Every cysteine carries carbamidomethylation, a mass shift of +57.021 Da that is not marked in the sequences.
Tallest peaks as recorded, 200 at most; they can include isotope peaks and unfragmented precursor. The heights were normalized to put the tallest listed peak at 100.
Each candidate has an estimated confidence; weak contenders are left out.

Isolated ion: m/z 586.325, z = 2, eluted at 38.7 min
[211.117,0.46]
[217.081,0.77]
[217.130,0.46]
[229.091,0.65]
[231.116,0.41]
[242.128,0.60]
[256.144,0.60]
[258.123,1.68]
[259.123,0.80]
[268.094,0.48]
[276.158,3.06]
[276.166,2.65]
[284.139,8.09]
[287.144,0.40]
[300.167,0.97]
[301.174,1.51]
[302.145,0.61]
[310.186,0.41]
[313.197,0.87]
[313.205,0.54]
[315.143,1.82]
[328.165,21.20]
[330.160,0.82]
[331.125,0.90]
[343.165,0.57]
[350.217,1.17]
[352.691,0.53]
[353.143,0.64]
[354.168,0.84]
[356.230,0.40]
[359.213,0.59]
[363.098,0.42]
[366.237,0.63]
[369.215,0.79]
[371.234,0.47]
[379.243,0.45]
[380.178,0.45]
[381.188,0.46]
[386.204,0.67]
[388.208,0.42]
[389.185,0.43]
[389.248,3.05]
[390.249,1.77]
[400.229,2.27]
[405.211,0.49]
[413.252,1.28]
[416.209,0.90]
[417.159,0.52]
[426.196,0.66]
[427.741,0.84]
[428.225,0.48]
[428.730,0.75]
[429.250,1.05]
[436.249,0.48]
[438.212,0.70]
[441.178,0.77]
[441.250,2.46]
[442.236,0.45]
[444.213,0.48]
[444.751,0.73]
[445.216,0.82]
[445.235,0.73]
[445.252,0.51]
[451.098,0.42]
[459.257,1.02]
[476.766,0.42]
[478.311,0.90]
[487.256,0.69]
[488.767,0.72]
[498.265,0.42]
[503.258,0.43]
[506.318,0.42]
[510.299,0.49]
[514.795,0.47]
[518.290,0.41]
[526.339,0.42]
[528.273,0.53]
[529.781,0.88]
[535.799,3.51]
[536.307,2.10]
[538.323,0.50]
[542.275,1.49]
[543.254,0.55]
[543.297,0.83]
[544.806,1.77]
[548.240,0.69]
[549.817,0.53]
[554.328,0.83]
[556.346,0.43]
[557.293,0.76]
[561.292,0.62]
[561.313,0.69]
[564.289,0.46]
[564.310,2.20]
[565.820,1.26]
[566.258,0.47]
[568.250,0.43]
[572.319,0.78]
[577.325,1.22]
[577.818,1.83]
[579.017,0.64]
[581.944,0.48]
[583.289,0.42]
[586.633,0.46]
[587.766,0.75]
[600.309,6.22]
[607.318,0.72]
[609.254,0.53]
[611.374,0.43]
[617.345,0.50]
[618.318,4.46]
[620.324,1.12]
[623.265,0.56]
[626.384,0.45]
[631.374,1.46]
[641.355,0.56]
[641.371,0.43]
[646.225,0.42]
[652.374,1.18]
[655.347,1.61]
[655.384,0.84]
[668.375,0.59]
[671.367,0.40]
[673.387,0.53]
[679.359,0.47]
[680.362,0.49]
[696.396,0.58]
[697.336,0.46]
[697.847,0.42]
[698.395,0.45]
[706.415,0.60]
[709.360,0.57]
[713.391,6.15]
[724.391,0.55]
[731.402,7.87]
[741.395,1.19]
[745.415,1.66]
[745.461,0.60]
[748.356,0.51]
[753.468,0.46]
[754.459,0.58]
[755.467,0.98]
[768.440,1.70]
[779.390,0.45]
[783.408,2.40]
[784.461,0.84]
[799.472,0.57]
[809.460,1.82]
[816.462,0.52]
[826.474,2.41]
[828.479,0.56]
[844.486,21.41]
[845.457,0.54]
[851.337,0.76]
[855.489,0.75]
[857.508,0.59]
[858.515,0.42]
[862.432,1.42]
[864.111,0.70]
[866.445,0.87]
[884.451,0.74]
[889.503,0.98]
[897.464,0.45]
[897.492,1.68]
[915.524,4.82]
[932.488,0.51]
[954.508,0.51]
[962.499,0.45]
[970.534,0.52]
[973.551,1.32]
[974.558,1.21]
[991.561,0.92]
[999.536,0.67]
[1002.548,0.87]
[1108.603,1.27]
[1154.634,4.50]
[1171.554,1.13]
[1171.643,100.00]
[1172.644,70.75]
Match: T(-h2o)PFLLGGDTIR, probability 85%
PTMs: dehydration on T1
Elemental formula: C54H86N14O15
Intensity explained: 67%
Taxon: Caulobacter vibrioides
Residues the ladder does not order: I10-R11
Ion assignments: 389.248 (y3) | 561.292 (y5) | 618.318 (y6) | 731.402 (y7) | 844.486 (y8) | 991.561 (y9) | 544.806 (y10^2) | 328.165 (b3) | 441.250 (b4) | 554.328 (b5) | 668.375 (b7) | 783.408 (b8) | 884.451 (b9) | 600.309 (y6-H2O) | 713.391 (y7-H2O) | 826.474 (y8-H2O) | 973.551 (y9-H2O) | 535.799 (y10-H2O^2) | 866.445 (b9-H2O) | 300.167 (a3) | 413.252 (a4) | 526.339 (a5) | 577.325 (precursor-H2O^2) | 1171.643 (precursor) | 331.125 (GGDT internal) | 390.249 (y3 iso1) | 974.558 (y9-H2O iso1) | 1172.644 (precursor iso1)

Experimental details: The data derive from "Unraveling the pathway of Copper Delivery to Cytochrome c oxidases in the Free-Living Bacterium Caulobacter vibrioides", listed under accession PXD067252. The sample was prepared from Caulobacter vibrioides NA1000. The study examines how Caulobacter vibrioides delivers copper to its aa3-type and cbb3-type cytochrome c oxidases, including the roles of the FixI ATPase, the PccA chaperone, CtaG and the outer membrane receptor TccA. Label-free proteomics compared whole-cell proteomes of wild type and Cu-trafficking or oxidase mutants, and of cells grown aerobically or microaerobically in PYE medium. Sample details: strain: NA1000; material: whole cells. Proteolytic enzyme: trypsin. Instrument for these spectra: timsTOF Pro.